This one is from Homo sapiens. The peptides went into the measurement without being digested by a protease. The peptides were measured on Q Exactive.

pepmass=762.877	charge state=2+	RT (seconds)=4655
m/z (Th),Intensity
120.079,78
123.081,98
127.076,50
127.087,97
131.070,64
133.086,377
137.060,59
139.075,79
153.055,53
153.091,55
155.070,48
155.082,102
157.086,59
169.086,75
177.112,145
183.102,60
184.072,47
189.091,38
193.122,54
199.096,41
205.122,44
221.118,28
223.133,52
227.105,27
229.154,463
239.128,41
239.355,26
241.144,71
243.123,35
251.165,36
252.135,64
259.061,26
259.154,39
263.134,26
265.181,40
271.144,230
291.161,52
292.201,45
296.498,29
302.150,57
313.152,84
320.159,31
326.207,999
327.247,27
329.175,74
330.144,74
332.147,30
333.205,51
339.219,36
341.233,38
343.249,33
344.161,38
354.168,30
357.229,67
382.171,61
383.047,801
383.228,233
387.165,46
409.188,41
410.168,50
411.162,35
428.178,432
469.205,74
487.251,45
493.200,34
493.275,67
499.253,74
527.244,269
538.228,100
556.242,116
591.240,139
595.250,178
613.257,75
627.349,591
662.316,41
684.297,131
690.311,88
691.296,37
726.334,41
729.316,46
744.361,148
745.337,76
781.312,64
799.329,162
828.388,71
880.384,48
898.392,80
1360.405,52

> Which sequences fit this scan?
(pyro)-QPYPSGADVPFGPPL [99%]

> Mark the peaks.
y3	326.207
y6	627.349
y2	229.154
internal-PSGAD	428.178
internal-PSGADV	527.244
y4	383.228
b6-H2O	595.250
b8	799.329
b7	684.297
b5	556.242
b5-H2O	538.228
internal-PSGA	313.152
b9	898.392
Imm-F	120.079
b6	613.257
b4	469.205
b8-H2O	781.312
internal-GPP	252.135
internal-PFG	302.150
b9-H2O	880.384
a3	344.161

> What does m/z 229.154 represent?
The peak at m/z 229.154 is y2: the last 2 residues (PL), charge 1+.